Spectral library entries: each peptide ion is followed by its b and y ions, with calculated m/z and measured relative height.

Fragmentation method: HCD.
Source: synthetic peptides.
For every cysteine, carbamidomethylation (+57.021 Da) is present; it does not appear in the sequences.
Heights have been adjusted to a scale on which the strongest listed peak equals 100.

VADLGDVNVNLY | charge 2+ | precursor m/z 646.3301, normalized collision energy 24
171.113 11 b2
182.081 89 y1
286.140 23 b3
295.165 37 y2
399.224 16 b4
409.208 19 y3
456.245 6 b5
508.277 4 y4
571.272 24 b6
622.320 12 y5
670.341 38 b7
721.388 5 y6
784.384 34 b8
883.452 47 b9
893.436 5 y8
997.495 100 b10
1006.520 3 y9
1110.579 55 b11

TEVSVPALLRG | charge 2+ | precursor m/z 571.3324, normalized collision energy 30
231.098 63 b2
232.140 1 y2
313.703 7 y6²⁺
330.166 11 b3
345.224 1 y3
363.237 1 y7²⁺
417.198 7 b4
456.287 1 y9²⁺
458.309 1 y4
516.266 1 b5
529.346 2 y5
626.398 100 y6
725.467 9 y7
812.499 36 y8
911.567 27 y9
1040.610 1 y10

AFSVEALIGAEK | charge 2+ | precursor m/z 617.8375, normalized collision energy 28
147.113 9 y1
219.113 50 b2
276.155 7 y2
306.145 28 b3
404.214 31 y4
405.213 6 b4
465.269 4 y9²⁺
517.298 21 y5
582.319 8 y11²⁺
605.293 4 b6
630.382 18 y6
701.419 47 y7
718.377 7 b7
830.462 81 y8
831.461 29 b8
929.530 30 y9
1016.562 100 y10

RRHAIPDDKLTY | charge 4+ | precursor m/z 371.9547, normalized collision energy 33
150.761 2 b3³⁺
157.108 2 b2²⁺
182.081 49 y1
225.638 20 b3²⁺
261.156 45 b4²⁺
283.129 6 y2
313.210 10 b2
317.698 44 b5²⁺
366.225 2 b6²⁺
401.563 6 b10³⁺
423.738 58 b7²⁺
450.268 3 b3
481.252 100 b8²⁺
521.306 7 b4
524.308 5 y4
545.299 20 b9²⁺
634.390 4 b5
639.335 3 y5
961.496 2 b8

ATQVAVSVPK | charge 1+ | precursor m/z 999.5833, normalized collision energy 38
147.113 18 y1
173.092 13 b2
244.166 100 y2
301.151 89 b3
400.219 95 b4
471.256 52 b5

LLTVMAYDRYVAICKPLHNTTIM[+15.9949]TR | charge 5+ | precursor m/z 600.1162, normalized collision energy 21
227.175 71 b2
328.223 7 b3
495.245 2 y8²⁺
496.587 2 y12³⁺
532.284 3 b9²⁺
534.281 5 y13³⁺
536.286 6 y4
599.984 100 b15³⁺
637.334 8 y5
697.371 3 y17³⁺
738.381 4 y6
744.377 9 y12²⁺
813.747 14 y20³⁺
836.437 11 y14²⁺
852.424 9 y7
857.427 57 y21³⁺
890.450 5 y22³⁺

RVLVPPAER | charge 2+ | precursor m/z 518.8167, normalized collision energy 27
175.119 100 y1
256.177 4 b2
283.195 11 b5²⁺
285.156 3 y5²⁺
331.721 5 b6²⁺
367.240 3 b7²⁺
369.261 5 b3
468.329 59 b4
565.382 5 b5
569.304 36 y5
668.373 11 y6
733.472 22 b7
781.457 22 y7
862.515 73 b8
880.525 46 y8